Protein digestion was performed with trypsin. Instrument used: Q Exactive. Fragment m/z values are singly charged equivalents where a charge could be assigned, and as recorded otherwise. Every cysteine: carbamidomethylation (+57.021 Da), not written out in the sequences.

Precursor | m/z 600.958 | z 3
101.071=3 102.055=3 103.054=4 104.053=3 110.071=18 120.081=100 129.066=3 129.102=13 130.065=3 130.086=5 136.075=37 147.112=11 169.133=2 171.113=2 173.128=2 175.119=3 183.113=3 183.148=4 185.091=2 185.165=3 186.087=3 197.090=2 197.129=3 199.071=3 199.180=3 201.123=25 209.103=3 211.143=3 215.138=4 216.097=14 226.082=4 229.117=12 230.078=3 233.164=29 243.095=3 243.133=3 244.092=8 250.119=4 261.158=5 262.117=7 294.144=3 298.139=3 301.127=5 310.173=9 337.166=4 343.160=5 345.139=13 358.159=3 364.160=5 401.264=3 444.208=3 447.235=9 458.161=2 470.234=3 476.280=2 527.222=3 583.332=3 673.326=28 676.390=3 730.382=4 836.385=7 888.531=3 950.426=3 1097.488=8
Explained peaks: {"y1 +K": 147.11, "y2 +Y": 310.17, "y3 +H": 447.24, "y5 +PE": 673.33, "y5^2+": 337.17, "y6 +Y": 836.39, "y7 +N": 950.43, "y8 +F": 1097.49, "b2 +FL": 261.16, "y1-H2O": 129.10, "y1-NH3": 130.09, "a2": 233.16, "internal-LT-H2O": 197.13, "internal-EV-CO": 201.12, "internal-LT": 215.14, "internal-TN": 216.10, "internal-NE-H2O": 226.08, "internal-EV": 229.12, "internal-NE": 244.09, "internal-FN": 262.12, "internal-HY": 301.13, "internal-NEV": 343.16, "internal-TNE": 345.14, "internal-PEH": 364.16, "internal-TNEV": 444.21, "internal-YPEH": 527.22, "E immonium": 102.06, "H immonium": 110.07, "F immonium": 120.08, "Y immonium": 136.08}
ID: FLTNEVFNYPEHYK [high]
Theoretical neutral mass: 1799.8519 Da
Backbone bonds with an ion: 8 of 13
Precursor neutral mass: 1799.852 Da
Order not fixed by the main ion series: F1-L2, T3-V6, P10-E11